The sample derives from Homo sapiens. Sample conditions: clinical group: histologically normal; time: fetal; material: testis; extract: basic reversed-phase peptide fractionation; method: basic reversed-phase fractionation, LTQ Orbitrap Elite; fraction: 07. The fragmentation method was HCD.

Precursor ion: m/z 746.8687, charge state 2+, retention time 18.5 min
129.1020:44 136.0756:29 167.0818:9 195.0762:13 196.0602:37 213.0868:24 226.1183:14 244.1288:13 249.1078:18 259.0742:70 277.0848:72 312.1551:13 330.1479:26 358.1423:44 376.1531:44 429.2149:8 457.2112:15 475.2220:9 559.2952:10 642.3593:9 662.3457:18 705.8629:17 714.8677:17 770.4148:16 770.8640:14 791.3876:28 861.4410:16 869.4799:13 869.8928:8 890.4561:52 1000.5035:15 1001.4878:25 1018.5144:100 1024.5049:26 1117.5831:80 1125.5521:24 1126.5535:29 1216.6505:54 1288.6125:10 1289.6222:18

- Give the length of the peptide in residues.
  It has 12 residues.

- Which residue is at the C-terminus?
  Glutamate, i.e. E.

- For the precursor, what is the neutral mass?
  Subtract 1.00728 from the m/z and multiply the result by 2: 1491.723 Da.

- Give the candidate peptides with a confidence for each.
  {"EM[+15.9949]VVQVEREKTE": "almost certain, 99%"}

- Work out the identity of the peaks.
  213.09 [b_2-CH4SO], 249.11 [y_2], 259.07 [b_2-H2O], 277.08 [b_2], 312.16 [b_3-CH4SO], 358.14 [b_3-H2O], 376.15 [b_3], 457.21 [b_4-H2O], 475.22 [b_4], 559.30 [y_9^2+], 662.35 [y_5], 714.87 [precursor-CH4SO^2+], 791.39 [y_6], 890.46 [y_7], 1000.50 [y_8-H2O], 1001.49 [y_8-NH3], 1018.51 [y_8], 1117.58 [y_9], 1216.65 [y_10]

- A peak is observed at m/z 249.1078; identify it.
  Ion: y_2. m/z: 249.1078. Corresponds to the last 2 residues (TE), charge 1+.